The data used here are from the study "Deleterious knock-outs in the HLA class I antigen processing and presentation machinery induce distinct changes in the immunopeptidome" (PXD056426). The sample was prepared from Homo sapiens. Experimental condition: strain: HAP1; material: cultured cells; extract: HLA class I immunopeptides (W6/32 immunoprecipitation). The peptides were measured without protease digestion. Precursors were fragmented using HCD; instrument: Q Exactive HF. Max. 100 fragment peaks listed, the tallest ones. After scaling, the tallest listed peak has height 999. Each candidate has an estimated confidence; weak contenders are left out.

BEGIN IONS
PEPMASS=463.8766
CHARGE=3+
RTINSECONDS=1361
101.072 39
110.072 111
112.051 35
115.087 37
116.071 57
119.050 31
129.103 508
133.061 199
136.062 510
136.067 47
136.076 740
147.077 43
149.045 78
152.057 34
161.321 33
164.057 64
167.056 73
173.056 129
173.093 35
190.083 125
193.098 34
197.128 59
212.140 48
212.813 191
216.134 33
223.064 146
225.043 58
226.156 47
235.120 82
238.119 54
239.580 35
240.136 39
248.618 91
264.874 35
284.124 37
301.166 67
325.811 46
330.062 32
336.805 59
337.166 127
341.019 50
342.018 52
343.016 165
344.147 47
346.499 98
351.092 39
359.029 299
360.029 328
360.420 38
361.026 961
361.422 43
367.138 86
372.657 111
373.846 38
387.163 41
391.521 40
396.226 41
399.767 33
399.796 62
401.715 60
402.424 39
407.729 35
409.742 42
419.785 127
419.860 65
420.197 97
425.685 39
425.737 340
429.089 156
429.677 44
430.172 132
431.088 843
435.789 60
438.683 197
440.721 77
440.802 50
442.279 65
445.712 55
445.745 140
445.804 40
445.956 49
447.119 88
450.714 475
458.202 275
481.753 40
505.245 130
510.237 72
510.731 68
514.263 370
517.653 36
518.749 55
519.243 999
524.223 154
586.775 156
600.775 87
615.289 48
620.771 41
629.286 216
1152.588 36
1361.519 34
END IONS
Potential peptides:
  RELDDRDHYGN 99%
Calculated monoisotopic mass: 1388.6069 Da
Mass error: +0.8 ppm
Backbone bonds with an ion: 6 of 10
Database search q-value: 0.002
Species: Homo sapiens
Precursor neutral mass: 1388.608 Da
Residues whose order the peaks leave open: R1-D4, R6-D7
Explained peaks:
ion	m/z
immonium H	110.07
y1	133.06
immonium Y	136.08
y2-NH3	173.06
y2	190.08
int(LDD)	344.15
y6-NH3^2+	372.66
int(DDR)	387.16
y7-H2O^2+	429.68
y7-NH3^2+	430.17
y7^2+	438.68
b7^2+	450.71
parent-NH3^3+	458.20
b8-H2O^2+	510.24
b8-NH3^2+	510.73
b4	514.26
b8^2+	519.24
int(DRDH)	524.22
b9^2+	600.78
b10-NH3^2+	620.77
b5	629.29